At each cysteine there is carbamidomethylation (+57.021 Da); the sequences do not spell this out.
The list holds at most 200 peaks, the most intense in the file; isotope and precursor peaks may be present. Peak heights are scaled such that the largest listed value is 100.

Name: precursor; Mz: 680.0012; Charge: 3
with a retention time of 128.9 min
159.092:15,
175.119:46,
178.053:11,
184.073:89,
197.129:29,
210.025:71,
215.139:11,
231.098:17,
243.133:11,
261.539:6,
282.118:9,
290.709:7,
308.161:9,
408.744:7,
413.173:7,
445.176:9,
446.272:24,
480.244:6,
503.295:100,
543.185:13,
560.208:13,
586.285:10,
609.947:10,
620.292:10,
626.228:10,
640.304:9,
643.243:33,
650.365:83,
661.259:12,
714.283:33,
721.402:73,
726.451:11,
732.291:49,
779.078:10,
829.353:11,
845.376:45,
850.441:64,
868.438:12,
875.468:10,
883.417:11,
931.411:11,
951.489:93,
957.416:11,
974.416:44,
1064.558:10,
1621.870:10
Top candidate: [Carbamyl]-HTYDTALEITEAFGSAIR
Probability: 85%
Other candidates: other - 15%
Mods: carbamylation on the N-terminus
Monoisotopic mass: 2036.9803 Da
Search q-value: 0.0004
Measured neutral mass: 2036.982 Da
Stretches of unproven order: H1-T2, S15-I17
Assignments: y1 at 175.119; y4 at 446.272; y5 at 503.295; y6 at 650.365; y7 at 721.402; y8 at 850.441; y9 at 951.489; y10 at 1064.558; b2 at 282.118; b3 at 445.176; b4 at 560.208; b5 at 661.259; b6 at 732.291; b7 at 845.376; b8 at 974.416; b5-H2O at 643.243; b6-H2O at 714.283; IT-H2O internal at 197.129; IT internal at 215.139; TE internal at 231.098; LE internal at 243.133

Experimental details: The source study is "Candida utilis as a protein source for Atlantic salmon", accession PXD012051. Material from Salmo salar was analysed. Recorded for this sample: material: blood plasma. Digested with trypsin. Spectrometer: Q Exactive.